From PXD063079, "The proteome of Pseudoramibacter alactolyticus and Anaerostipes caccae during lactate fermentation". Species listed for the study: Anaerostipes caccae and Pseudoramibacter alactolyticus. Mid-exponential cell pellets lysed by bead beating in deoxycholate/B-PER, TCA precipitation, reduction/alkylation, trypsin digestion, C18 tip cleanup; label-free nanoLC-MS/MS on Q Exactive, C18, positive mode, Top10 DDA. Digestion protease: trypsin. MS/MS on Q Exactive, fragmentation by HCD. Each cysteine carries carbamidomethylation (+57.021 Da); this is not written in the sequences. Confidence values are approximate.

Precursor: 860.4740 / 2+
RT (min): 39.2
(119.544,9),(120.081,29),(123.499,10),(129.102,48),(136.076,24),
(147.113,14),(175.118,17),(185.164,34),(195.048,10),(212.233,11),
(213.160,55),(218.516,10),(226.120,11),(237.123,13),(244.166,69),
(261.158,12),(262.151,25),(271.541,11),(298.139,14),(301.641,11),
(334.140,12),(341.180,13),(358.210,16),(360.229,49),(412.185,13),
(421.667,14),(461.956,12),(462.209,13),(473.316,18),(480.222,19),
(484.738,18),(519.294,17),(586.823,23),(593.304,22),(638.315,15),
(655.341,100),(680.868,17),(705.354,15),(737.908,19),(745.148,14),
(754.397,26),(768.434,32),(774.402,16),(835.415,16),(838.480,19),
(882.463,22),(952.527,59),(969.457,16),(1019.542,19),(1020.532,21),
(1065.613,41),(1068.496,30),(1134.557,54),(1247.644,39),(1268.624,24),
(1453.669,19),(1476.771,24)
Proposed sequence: LVFIIDHNIPAENPK
Conf.: 0.99
Close rivals: none
Formula: C80H126N20O22
Backbone bonds with an ion: 11 of 14
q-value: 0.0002
Order not shown by the fragments: L1-V2, P10-E12
Annotated peaks:
y1 147.113
y2 244.166
y3 358.210
y6 655.341
y7 768.434
y8 882.463
y9 1019.542
y10 1134.557
y11 1247.644
y12^2 680.868
y13^2 754.397
b2 213.160
b3 360.229
b4 473.316
b7 838.480
b8 952.527
b9 1065.613
b13 1476.771
y1-H2O 129.102
y3-NH3 341.180
y6-NH3 638.315
a2 185.164
internal FI 261.158
internal PAE 298.139
internal PAEN 412.185
internal IDHN 480.222
immonium F 120.081